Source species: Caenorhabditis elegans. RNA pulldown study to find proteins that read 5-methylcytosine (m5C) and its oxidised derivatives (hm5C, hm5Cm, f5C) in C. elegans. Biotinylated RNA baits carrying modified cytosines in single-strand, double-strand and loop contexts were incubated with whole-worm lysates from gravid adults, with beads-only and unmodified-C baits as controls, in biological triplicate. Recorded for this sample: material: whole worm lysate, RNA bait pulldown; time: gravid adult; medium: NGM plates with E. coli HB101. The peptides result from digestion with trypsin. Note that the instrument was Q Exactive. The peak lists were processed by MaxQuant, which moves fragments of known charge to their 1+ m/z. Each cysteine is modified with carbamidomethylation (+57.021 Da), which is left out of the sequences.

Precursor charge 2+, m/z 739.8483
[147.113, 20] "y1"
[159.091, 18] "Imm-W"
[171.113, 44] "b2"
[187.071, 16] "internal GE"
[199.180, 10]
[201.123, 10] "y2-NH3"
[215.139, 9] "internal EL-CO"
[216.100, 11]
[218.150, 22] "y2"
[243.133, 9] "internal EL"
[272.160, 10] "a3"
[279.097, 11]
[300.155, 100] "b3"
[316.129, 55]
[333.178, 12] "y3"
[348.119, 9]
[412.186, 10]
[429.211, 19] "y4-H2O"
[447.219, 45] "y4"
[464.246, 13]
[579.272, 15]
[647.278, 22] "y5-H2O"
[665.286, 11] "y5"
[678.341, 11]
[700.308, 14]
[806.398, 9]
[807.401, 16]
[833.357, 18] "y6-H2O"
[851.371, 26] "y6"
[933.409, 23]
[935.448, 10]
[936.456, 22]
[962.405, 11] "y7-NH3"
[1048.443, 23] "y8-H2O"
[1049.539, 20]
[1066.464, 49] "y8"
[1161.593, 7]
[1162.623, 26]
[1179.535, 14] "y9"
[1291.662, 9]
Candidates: {"LGELSQWW[+31.9898]NDAK": "probable"}
Mods: dioxidation on W8 | Formula: C66H95N17O22 | Error: -1.2 ppm | Backbone bonds with an ion: 9 of 11 | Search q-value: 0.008 | Protein match: AMPK1_CBM domain-containing protein (CELE_F46H5.7, H2L049) | Protein positions: 387-398 | Observed mass: 1477.682 Da | Order not shown by the fragments: L1-G2, S5-Q6